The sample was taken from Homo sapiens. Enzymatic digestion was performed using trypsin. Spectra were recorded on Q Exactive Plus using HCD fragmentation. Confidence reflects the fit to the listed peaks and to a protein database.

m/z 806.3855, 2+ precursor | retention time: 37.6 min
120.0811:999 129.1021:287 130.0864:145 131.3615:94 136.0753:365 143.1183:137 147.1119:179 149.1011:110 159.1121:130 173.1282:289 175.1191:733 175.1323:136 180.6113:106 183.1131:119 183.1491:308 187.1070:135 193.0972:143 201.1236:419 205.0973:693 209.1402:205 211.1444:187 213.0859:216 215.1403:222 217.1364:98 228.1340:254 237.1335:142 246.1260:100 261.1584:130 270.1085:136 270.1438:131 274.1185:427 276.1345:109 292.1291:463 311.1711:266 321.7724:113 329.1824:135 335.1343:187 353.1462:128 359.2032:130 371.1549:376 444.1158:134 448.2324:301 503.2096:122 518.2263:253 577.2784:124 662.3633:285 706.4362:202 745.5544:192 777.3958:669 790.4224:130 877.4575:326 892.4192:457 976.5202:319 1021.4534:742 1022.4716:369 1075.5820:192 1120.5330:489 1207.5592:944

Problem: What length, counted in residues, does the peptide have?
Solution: Its length is 14 residues.

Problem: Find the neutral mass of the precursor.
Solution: 1610.756 Da; that is (m/z − 1.00728) times 2.

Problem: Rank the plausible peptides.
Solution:
- FGSLSVEDSLEC[+57.0215]LR: almost certain, 99%

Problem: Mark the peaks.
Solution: 120.0811 imm(F) | 159.1121 int. SV-CO | 173.1282 int. SL-CO | 175.1191 y_1 | 183.1131 int. SL-H2O | 187.1070 int. SV | 201.1236 int. SL | 205.0973 b_2 | 274.1185 b_3-H2O | 292.1291 b_3 | 448.2324 y_3 | 577.2784 y_4 | 777.3958 y_6 | 892.4192 y_7 | 1021.4534 y_8 | 1120.5330 y_9 | 1207.5592 y_10

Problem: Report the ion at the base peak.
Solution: The peak at m/z 120.0811 is imm(F): the immonium ion of phenylalanine.

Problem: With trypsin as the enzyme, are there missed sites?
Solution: No missed sites.